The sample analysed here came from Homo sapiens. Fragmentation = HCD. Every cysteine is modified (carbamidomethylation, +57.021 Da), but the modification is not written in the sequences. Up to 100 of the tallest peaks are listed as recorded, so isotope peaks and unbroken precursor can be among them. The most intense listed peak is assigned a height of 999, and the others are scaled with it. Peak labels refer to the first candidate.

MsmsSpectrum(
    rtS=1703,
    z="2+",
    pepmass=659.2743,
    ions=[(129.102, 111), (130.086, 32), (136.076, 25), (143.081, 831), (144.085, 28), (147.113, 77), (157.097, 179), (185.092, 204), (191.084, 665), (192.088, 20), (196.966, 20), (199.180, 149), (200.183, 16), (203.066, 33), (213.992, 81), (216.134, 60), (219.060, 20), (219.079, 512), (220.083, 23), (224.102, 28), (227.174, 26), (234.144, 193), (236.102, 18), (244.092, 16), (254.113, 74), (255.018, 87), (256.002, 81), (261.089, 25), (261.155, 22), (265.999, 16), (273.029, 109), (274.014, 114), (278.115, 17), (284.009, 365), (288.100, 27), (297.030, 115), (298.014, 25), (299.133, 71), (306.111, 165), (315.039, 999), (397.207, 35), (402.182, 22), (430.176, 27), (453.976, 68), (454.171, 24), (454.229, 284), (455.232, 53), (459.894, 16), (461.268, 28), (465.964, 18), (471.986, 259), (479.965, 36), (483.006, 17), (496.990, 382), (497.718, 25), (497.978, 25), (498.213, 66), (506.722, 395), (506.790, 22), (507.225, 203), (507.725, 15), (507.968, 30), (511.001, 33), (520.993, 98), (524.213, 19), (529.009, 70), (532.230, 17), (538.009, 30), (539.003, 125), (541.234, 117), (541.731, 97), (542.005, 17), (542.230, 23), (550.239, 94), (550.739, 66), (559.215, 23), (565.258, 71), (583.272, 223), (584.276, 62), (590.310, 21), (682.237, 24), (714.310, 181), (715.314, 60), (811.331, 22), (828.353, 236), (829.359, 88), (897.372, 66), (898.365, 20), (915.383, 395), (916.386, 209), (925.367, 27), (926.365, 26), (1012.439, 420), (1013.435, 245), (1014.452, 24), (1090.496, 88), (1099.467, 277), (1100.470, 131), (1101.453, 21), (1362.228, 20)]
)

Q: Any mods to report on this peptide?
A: No.

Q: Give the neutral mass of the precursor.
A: It is 1316.534 Da, since (m/z − 1.00728) × 2 gives that value.

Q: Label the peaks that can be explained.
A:
191.084: a2
219.079: b2
1012.439: y9
915.383: y8
506.722: y9²⁺
454.229: y4
1099.467: y10
1013.435: y9 M+1
828.353: y7
583.272: y5
916.386: y8 M+1
185.092: int SP
507.225: y9²⁺ M+1
234.144: y2
714.310: y6
157.097: int SP-CO
306.111: b3
1100.470: y10 M+1
541.234: y10-H2O²⁺
129.102: y1-H2O
541.731: y10-H2O²⁺ M+1
550.239: y10²⁺
829.359: y7 M+1
147.113: y1
299.133: int PSN
565.258: y5-H2O
550.739: y10²⁺ M+1
498.213: y9-NH3²⁺
897.372: y8-H2O
584.276: y5 M+1
715.314: y6 M+1
216.134: y2-H2O
455.232: y4 M+1
397.207: y3
130.086: y1-NH3
430.176: int PSNM
288.100: b3-H2O
497.718: y9-H2O²⁺
261.089: int ME
136.076: Imm-Y
559.215: int PSNME
220.083: b2 M+1
542.230: y10-H2O²⁺ M+2
811.331: y7-NH3
192.088: a2 M+1
278.115: a3
507.725: y9²⁺ M+2

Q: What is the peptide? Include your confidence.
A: SMSPSNMEGYSK (very high)

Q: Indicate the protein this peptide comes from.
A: Coxsackievirus and adenovirus receptor (CXADR, P78310), residues 304 to 315.

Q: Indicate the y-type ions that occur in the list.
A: y1, y2, y3, y4, y5, y6, y7, y8, y9 and y10.

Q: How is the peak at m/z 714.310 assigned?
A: m/z 714.310 is y6: the last 6 residues (MEGYSK), charge 1+.

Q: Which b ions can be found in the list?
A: b2 and b3.